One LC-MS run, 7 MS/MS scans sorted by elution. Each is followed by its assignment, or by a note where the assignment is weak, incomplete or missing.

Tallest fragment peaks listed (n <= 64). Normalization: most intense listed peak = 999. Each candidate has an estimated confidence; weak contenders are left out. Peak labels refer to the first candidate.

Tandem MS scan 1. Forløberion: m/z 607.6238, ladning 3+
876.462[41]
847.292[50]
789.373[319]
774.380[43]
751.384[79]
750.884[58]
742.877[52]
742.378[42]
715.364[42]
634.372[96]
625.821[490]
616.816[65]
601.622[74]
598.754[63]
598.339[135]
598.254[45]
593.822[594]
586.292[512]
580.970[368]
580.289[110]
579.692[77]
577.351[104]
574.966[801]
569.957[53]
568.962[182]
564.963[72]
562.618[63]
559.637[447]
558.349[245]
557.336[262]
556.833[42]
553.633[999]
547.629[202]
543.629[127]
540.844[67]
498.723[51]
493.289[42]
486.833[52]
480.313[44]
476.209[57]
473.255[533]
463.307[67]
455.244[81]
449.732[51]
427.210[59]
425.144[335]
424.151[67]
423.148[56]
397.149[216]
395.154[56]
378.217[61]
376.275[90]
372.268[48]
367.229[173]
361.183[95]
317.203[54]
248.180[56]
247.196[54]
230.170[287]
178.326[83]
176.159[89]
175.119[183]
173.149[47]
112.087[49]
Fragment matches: imm. R-NH3 at 112.087, intact tag at 230.170, b(1) at 317.203, y(1) at 376.275, b(7)-H3PO4^2+ at 449.732, y(2) at 463.307, b(3)-H3PO4 at 473.255, b(7)^2+ at 498.723, prec-H3PO4^3+ at 574.966, y(3) at 577.351, prec-CH4SO^3+ at 586.292, y(9)-CH4SO^2+ at 593.822, prec-H2O^3+ at 601.622, y(9)-H2O^2+ at 616.816, y(9)^2+ at 625.821, y(6)-CH4SO at 876.462
Sequence: (+229.16)-SSS(+79.97)PGRDTM(+15.99)NSK(+229.16)
Certainty: fair, 80%
Could also be: (+229.16)-SS(+79.97)SPGRDTM(+15.99)NSK(+229.16) (speculative, 15%)

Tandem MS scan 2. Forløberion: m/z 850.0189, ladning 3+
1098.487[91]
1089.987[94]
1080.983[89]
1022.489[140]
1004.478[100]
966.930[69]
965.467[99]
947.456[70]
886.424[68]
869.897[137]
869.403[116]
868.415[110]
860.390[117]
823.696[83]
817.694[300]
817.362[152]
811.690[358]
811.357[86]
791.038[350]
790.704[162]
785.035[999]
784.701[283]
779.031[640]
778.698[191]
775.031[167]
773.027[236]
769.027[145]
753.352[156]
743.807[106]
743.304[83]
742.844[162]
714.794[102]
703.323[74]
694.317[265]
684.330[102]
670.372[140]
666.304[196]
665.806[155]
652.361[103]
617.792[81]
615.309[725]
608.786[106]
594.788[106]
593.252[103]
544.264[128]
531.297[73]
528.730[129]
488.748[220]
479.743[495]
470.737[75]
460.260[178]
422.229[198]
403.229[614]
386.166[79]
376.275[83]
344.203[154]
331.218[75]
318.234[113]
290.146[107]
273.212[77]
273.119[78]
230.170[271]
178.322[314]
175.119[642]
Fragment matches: y(1) at 175.119, intact tag at 230.170, y(2)-NH3 at 273.119, y(2) at 290.146, b(1) at 331.218, b(4)^2+ at 344.203, y(3) at 403.229, b(6)-H3PO4^2+ at 422.229, b(2) at 460.260, b(7)-H3PO4^2+ at 479.743, b(7)^2+ at 528.730, b(3) at 531.297, b(8)-H3PO4^2+ at 544.264, b(8)^2+ at 593.252, b(9)-H3PO4^2+ at 608.786, y(5) at 615.309, b(10)-H3PO4^2+ at 665.806, b(10)-H3PO4^2+ isotope at 666.304, b(4)-NH3 at 670.372, y(6)-H3PO4 at 684.330, b(11)-H3PO4^2+ at 694.317, b(10)^2+ at 714.794, b(12)-H3PO4^2+ at 742.844, b(11)^2+ at 743.304, b(11)^2+ isotope at 743.807, prec-H3PO4^3+ at 817.362, prec-H3PO4^3+ isotope at 817.694, y(8)-H3PO4 at 868.415, y(9)-H3PO4 at 965.467, y(10)-H3PO4 at 1022.489
Sequence: (+229.16)-TEARSS(+79.97)DEENGPPSS(+79.97)PDLDR
Certainty: fair, 70%
Could also be: (+229.16)-TEARS(+79.97)SDEENGPPSS(+79.97)PDLDR (speculative, 30%)

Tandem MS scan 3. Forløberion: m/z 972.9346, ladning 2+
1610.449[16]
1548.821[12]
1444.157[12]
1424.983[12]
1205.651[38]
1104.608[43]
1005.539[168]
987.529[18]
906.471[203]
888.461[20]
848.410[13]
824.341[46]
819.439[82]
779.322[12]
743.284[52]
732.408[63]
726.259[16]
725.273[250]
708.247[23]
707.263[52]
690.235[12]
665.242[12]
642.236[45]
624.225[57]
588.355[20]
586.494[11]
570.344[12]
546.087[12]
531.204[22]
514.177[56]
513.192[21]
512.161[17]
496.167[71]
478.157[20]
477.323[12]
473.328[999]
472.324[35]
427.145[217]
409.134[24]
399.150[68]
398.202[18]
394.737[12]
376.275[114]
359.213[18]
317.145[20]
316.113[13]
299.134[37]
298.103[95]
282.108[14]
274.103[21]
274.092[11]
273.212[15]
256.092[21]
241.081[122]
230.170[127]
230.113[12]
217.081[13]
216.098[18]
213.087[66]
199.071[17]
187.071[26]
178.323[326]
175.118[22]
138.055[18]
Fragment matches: int. EG at 187.071, int. ES-H2O at 199.071, int. DP at 213.087, int. SQ at 216.098, int. ES at 217.081, int. QT at 230.113, intact tag at 230.170, b(2)-H3PO4 at 241.081, int. GES-H2O at 256.092, int. GES at 274.103, b(3)-H3PO4 at 298.103, int. SQT-H2O at 299.134, int. EGE at 316.113, int. SQT at 317.145, y(1) at 376.275, b(4)-H3PO4 at 427.145, y(2) at 473.328, b(5)-H3PO4 at 514.177, y(3)-H2O at 570.344, y(3) at 588.355, b(6)-H3PO4 at 642.236, y(5) at 732.408, b(7)-H3PO4 at 743.284, y(6) at 819.439, y(7)-H2O at 888.461, y(7) at 906.471, y(8)-H2O at 987.529, y(8) at 1005.539, y(9) at 1104.608, y(10) at 1205.651
Sequence: (+42.01)-S(+79.97)EGESQTVVSSGSDPK(+229.16)
Certainty: fair, 80%
Could also be: (+42.01)-SEGES(+79.97)QTVVSSGSDPK(+229.16) (speculative, 15%)

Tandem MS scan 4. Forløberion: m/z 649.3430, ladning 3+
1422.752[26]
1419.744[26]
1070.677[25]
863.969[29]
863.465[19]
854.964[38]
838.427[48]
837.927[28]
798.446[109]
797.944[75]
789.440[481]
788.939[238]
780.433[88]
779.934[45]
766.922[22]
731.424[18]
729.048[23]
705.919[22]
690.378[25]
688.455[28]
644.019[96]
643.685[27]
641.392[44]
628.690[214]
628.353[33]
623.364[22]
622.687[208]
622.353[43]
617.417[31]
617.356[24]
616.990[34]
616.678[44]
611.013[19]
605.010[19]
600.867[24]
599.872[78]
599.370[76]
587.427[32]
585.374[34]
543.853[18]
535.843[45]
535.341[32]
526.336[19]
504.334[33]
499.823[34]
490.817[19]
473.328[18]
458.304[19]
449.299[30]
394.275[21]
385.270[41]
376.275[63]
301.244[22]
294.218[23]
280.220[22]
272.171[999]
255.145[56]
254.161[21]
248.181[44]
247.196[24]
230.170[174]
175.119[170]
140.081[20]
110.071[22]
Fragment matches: y(1) at 175.119, intact tag at 230.170, y(2)-H2O at 254.161, y(2)-NH3 at 255.145, y(2) at 272.171, b(1)^2+ at 294.218, b(3)-H3PO4^2+ at 385.270, b(4)-H3PO4^2+ at 449.299, b(5)-H3PO4^2+ at 499.823, b(6)-H3PO4^2+ at 535.341, b(1) at 587.427, b(7)-H3PO4^2+ at 599.370, b(7)-H3PO4^2+ isotope at 599.872, prec-H3PO4^3+ at 616.678, b(9)-H3PO4^2+ at 731.424, b(10)-H3PO4^2+ at 788.939, b(10)^2+ at 837.927, b(10)^2+ isotope at 838.427
Sequence: (+229.16)-K(+229.16)IS(+79.97)QTAQTYDPR
Certainty: tentative, 60%
Could also be: (+229.16)-K(+229.16)ISQT(+79.97)AQTYDPR (speculative, 35%)

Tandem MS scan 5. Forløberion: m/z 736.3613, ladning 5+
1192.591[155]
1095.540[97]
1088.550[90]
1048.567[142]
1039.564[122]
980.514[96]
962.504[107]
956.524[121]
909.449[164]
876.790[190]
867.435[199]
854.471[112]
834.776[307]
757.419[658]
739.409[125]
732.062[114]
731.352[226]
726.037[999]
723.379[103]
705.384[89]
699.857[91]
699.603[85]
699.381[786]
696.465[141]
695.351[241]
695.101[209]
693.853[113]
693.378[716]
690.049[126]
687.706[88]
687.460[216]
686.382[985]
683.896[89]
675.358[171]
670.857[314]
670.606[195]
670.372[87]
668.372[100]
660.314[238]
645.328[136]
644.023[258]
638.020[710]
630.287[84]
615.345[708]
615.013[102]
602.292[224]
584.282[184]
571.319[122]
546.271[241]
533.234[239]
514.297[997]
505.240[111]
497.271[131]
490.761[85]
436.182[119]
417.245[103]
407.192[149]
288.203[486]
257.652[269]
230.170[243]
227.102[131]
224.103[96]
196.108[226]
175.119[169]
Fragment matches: y(1) at 175.119, int. PE at 227.102, intact tag at 230.170, y(4)^2+ at 257.652, y(2) at 288.203, int. PPPD at 407.192, y(3) at 417.245, y(10)-H3PO4^2+ at 490.761, y(4)-NH3 at 497.271, y(4) at 514.297, b(3) at 546.271, b(11)^3+ at 615.013, y(5) at 615.345, y(13)-H3PO4^2+ at 645.328, b(4) at 660.314, y(6)-H2O at 668.372, y(6) at 686.382, y(14)-H3PO4^2+ at 693.853, b(5) at 731.352, y(7)-H2O at 739.409, y(7) at 757.419, y(8) at 854.471, b(18)^3+ at 867.435, b(12)-H3PO4^2+ at 956.524, y(10)-H3PO4 at 980.514, b(14)-H3PO4^2+ at 1048.567, b(14)-H2O^2+ at 1088.550, y(11)-H3PO4 at 1095.540, y(12)-H3PO4 at 1192.591
Sequence: (+229.16)-NSDNAPEK(+229.16)GNK(+229.16)S(+79.97)PSPPPDGS(+79.97)PAATPEIR
Certainty: fair, 80%
Could also be: (+229.16)-NSDNAPEK(+229.16)GNK(+229.16)SPS(+79.97)PPPDGS(+79.97)PAATPEIR (speculative, 15%)

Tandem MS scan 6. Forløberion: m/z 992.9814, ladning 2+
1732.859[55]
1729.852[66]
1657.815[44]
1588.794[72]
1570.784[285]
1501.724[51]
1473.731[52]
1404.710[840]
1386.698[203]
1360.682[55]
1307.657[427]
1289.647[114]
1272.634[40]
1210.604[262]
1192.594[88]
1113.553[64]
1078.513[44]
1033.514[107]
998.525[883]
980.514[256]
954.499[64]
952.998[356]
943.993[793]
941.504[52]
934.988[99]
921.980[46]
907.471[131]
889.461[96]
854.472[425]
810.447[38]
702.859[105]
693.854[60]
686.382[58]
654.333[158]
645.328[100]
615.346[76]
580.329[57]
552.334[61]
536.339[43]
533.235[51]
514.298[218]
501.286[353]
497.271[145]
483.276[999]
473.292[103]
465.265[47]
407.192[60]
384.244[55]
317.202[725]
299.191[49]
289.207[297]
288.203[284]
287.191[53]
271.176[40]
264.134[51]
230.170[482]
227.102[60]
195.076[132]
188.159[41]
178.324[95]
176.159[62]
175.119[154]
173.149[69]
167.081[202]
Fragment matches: y(1) at 175.119, int. PE at 227.102, intact tag at 230.170, y(2)-NH3 at 271.176, y(2) at 288.203, a(1) at 289.207, b(1) at 317.202, int. PPPD at 407.192, b(3)-H3PO4 at 483.276, y(4)-NH3 at 497.271, y(4) at 514.298, b(4)-H3PO4 at 580.329, y(5) at 615.346, y(13)-H2O^2+ at 645.328, y(13)^2+ at 654.333, y(6) at 686.382, y(14)-H2O^2+ at 693.854, y(14)^2+ at 702.859, y(8) at 854.472, b(7)-H3PO4 at 889.461, y(9) at 941.504, prec-H3PO4^2+ at 943.993, y(10)-H2O at 980.514, y(10) at 998.525, b(9)-H3PO4 at 1033.514, y(11) at 1113.553, y(12)-H2O at 1192.594, y(12) at 1210.604, b(12)-H3PO4 at 1272.634, y(13)-H2O at 1289.647, y(13) at 1307.657, y(14)-H2O at 1386.698, y(14) at 1404.710, y(15)-H3PO4 at 1473.731, y(16)-H3PO4 at 1570.784
Sequence: (+229.16)-SPS(+79.97)PPPDGSPAATPEIR
Certainty: firm, 99%
Precursor error: -1.2 ppm | Matched intensity: 78%

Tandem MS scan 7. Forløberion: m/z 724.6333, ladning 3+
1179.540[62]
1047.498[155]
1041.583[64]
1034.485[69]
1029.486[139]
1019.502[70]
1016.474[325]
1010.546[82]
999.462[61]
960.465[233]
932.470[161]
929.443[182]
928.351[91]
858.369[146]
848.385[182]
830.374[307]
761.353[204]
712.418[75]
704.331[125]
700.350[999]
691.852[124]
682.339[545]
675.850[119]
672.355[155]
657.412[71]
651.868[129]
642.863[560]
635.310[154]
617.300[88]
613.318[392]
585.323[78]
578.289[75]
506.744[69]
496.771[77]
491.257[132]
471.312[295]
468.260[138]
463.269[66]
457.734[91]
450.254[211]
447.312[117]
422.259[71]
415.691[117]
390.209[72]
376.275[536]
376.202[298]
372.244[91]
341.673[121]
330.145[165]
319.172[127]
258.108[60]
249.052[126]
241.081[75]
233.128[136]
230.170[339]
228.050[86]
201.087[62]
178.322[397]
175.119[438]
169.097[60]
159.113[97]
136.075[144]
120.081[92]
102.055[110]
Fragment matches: imm. Y at 136.075, y(1) at 175.119, intact tag at 230.170, y(3) at 319.172, y(4) at 390.209, a(2) at 422.259, b(2) at 450.254, y(5) at 491.257, y(6) at 578.289, a(3) at 585.323, b(3) at 613.318, y(7)-H2O at 617.300, y(7) at 635.310, a(4) at 672.355, b(4)-H2O at 682.339, b(4) at 700.350, y(8)-H3PO4 at 704.331, y(9)-H3PO4 at 761.353, y(10)-H3PO4 at 928.351, a(6) at 932.470, b(6) at 960.465, a(7) at 1019.502, b(7)-H2O at 1029.486, b(7) at 1047.498
Sequence: (+229.16)-GYYSPYSVS(+79.97)GS(+79.97)GSTAGSR
Certainty: fair, 75%
Could also be: (+229.16)-GYYSPYS(+79.97)VSGS(+79.97)GSTAGSR (speculative, 20%)

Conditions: The biological source of the sample is Mus musculus. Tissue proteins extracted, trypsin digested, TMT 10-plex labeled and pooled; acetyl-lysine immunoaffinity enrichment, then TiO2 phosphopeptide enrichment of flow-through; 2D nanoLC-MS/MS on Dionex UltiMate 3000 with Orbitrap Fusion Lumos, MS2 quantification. Cleavage enzyme: trypsin. Analysis was carried out on Orbitrap Fusion Lumos.